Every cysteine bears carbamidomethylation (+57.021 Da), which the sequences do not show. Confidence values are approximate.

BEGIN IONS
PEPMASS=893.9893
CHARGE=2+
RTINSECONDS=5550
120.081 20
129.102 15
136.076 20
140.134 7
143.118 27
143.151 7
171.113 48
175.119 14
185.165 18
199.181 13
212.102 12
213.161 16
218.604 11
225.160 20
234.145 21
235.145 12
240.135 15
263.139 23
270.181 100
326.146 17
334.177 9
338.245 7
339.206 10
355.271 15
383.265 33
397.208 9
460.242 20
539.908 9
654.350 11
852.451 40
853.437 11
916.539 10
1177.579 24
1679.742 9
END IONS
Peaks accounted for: y2 (234.145), y3 (397.208), y6 (654.350), y8 (852.451), y11 (1177.579), b2 (171.113), b3 (270.181), b4 (383.265), y1-H2O (129.102), a2 (143.118), a4 (355.271), int(IV-CO) (185.165), int(NP) (212.102), int(IV) (213.161), int(VY-CO) (235.145), int(VY) (263.139), int(NPN) (326.146), immonium Y (136.076)
Putative peptide: GIVIINPNNPTGTVYSK
Assignment confidence: 0.99
Chemical formula: C80H131N21O25 | From protein: Glutamate-pyruvate aminotransferase AlaA (PMI1765, B4EZD3) | Organism: Proteus mirabilis | Neutral mass: 1785.964 Da | Order not shown by the fragments: G1-I2, I5-N6, P7-N9, P10-T11, G12-V14, S16-K17

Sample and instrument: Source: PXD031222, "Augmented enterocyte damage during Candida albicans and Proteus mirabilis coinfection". The study's record names Candida albicans and Proteus mirabilis HI4320. Recorded for this sample: strain: HI4320; medium: KBM cell culture medium; treatment: none (unconditioned medium); time: 5 h. Proteins were subjected to digestion with trypsin. Acquisition was done on Q Exactive HF.